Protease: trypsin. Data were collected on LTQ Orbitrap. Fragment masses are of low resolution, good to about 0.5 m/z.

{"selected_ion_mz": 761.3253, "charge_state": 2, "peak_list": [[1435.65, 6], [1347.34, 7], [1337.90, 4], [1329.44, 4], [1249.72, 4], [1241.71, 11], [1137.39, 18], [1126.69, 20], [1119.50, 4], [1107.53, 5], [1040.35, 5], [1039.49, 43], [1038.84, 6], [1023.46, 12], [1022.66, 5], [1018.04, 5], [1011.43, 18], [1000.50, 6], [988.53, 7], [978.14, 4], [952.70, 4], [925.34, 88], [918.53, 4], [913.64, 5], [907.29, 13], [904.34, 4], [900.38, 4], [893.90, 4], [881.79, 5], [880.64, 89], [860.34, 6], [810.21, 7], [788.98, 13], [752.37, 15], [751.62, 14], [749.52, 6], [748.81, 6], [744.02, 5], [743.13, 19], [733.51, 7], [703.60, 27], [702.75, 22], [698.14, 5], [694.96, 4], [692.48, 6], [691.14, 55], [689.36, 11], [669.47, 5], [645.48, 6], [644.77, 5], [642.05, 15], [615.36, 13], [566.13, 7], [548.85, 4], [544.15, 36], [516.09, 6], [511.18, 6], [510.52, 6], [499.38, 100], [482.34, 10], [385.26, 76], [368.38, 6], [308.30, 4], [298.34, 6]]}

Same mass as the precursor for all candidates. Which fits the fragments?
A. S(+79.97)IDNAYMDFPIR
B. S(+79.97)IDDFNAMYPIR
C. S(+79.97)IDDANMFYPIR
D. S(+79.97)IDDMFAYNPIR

D, which is S(+79.97)IDDMFAYNPIR. For the b and y ions, the match counts are 7 for A, 7 for B, 8 for C and 14 for D.

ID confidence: confident, 99%
Peak assignments:
| m/z | ion |
|---|---|
| 298.34 | b3-H3PO4+ |
| 385.26 | y3+ |
| 482.34 | y4-NH3+ |
| 499.38 | y4+ |
| 511.18 | b4+ |
| 544.15 | b5-H3PO4+ |
| 642.05 | b5+ |
| 645.48 | y5-NH3+ |
| 691.14 | b6-H3PO4+ |
| 733.51 | y6+ |
| 752.37 | parent-H2O++ |
| 788.98 | b6+ |
| 860.34 | b7+ |
| 880.64 | y7+ |
| 881.79 | y7+ M+1 |
| 925.34 | b8-H3PO4+ |
| 1011.43 | y8+ |
| 1023.46 | b8+ |
| 1039.49 | b9-H3PO4+ |
| 1040.35 | b9-H3PO4+ M+1 |
| 1119.50 | b9-H2O+ |
| 1126.69 | y9+ |
| 1137.39 | b9+ |
| 1241.71 | y10+ |
| 1249.72 | b11-H3PO4+ |
| 1329.44 | b11-H2O+ |
| 1347.34 | b11+ |